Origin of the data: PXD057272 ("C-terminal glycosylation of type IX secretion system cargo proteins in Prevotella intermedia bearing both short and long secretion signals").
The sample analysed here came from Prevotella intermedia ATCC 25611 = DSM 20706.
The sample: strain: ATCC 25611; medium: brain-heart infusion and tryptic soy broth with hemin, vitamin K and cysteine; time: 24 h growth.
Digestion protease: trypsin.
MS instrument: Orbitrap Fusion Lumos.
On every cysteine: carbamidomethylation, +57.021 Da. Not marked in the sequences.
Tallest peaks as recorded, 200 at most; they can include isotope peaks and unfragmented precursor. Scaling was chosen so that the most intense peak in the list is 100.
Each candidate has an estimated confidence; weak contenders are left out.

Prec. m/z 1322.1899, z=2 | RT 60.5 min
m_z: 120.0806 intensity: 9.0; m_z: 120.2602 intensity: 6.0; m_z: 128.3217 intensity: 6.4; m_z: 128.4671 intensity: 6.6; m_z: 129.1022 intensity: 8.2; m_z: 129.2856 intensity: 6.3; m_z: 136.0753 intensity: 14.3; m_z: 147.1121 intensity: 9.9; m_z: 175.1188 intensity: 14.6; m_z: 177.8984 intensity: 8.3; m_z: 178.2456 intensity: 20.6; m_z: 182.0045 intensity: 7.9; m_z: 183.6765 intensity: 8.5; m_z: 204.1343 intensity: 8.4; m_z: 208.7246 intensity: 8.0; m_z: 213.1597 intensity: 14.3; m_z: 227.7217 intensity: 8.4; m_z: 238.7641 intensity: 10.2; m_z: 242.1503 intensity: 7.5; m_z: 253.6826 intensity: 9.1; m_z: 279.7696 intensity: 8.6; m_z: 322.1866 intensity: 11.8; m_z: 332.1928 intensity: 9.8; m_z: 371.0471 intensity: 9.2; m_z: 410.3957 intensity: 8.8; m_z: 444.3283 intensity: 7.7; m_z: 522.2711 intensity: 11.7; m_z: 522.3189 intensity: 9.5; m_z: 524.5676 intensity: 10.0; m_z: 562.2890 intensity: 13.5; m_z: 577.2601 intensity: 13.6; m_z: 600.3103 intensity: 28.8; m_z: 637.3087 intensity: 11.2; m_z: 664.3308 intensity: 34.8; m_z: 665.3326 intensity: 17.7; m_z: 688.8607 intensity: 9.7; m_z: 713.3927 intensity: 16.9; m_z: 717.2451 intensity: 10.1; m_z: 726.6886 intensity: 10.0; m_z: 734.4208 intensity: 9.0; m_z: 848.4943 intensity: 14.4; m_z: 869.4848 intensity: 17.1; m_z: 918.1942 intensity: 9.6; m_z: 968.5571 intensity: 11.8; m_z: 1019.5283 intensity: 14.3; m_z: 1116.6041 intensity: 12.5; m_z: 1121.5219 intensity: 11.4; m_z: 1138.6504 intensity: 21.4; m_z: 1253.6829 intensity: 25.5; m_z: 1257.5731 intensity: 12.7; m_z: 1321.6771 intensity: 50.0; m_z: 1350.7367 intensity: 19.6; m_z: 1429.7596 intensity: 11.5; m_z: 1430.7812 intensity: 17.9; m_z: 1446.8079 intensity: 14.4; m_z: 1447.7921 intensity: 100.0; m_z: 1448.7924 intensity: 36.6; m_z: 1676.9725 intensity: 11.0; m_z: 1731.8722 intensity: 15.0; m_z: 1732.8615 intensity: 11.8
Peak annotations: immonium F 120.0806 | y1-H2O 129.1022 | y1 147.1121 | y2 204.1343 | b2 213.1597 | y4 332.1928 | b5 562.2890 | y7 600.3103 | y8 713.3927 | y10 869.4848 | y11 968.5571 | y13 1138.6504 | y14 1253.6829 | y15 1350.7367 | y16 1447.7921 | y16 isotope 1448.7924
Interpretation: VLFSDLNFM[+15.9949]LPPN[+0.9840]GIVGVIGPNGAGK 98%
Modified residues: oxidation on M9 and deamidation on N13 | Formula: C121H191N29O35S | Explained intensity: 39% | Source protein: Energy-dependent translational throttle protein EttA (ettA, A0A246EX97) | Location: 348-373 | Protein's organism: Prevotella intermedia